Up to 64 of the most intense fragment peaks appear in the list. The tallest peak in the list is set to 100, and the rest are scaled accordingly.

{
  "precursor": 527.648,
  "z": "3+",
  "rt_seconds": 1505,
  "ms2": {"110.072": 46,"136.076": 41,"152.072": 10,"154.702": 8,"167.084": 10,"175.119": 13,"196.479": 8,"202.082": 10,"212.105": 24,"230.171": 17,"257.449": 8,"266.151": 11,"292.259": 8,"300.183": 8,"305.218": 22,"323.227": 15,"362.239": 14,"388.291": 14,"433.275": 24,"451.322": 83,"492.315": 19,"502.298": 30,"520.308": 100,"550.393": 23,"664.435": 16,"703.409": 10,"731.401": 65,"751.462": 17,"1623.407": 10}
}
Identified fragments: 202.082 (int. SN); 212.105 (int. PN); 305.218 (intact tag); 362.239 (b1); 433.275 (b2); 451.322 (y1); 492.315 (a3); 502.298 (b3-H2O); 520.308 (b3); 550.393 (y2); 664.435 (y3); 703.409 (a5); 731.401 (b5); 751.462 (y4)
Peptide matches:
1. [TMTpro]-GASPNVSNVK[TMTpro] [99%]
Monoisotopic mass: 1579.9179 Da | Intensity explained: 67% | Bond coverage: 8 of 9 | From protein: Ankyrin-1 (Ank1, Q02357) | Taxon: Mus musculus

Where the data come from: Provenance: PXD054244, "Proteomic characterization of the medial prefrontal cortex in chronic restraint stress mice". The specimen is from Mus musculus. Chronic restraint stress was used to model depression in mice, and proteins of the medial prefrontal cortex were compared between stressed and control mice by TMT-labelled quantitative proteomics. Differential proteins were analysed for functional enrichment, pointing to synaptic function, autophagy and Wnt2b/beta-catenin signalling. Sample conditions: material: medial prefrontal cortex. Digest: trypsin. MS instrument: Orbitrap Fusion Lumos.